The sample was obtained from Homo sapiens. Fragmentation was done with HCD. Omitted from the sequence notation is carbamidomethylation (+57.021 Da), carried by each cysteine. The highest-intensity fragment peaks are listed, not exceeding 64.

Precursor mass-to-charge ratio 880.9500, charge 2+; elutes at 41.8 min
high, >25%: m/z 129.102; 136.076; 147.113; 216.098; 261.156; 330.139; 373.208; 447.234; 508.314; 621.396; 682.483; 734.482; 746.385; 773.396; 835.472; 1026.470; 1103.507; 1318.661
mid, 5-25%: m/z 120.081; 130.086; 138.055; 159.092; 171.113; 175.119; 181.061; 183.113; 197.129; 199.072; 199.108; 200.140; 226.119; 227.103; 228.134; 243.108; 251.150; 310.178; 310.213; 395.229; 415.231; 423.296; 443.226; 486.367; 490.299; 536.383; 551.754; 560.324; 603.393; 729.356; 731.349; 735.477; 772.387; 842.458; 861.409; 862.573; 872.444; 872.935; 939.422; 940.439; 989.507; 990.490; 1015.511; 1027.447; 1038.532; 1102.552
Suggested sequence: SQNISELKDGELWNK
Confidence: confident
Calculated monoisotopic mass: 1759.8741 Da; Matched intensity: 50%; Backbone bonds with an ion: 10 of 14; From protein: Mitotic checkpoint serine/threonine-protein kinase BUB1 beta (BUB1B, O60566); Position in protein: 981-995; Species: Homo sapiens; Stretches of unproven order: S1-Q2, S5-L7, G10-E11
Identified fragments:
y1-H2O 129.102
y1-NH3 130.086
y1 147.113
immonium W 159.092
b2-NH3 199.072
internal NI-CO 200.140
b2 216.098
internal NI 228.134
internal QN 243.108
y2 261.156
b3 330.139
a4 415.231
b4 443.226
y3 447.234
y4 560.324
y6-NH3 729.356
y6 746.385
b7 772.387
y13++ 773.396
y7 861.409
prec-NH3++ 872.444
y8 989.507
b9 1015.511
y11 1318.661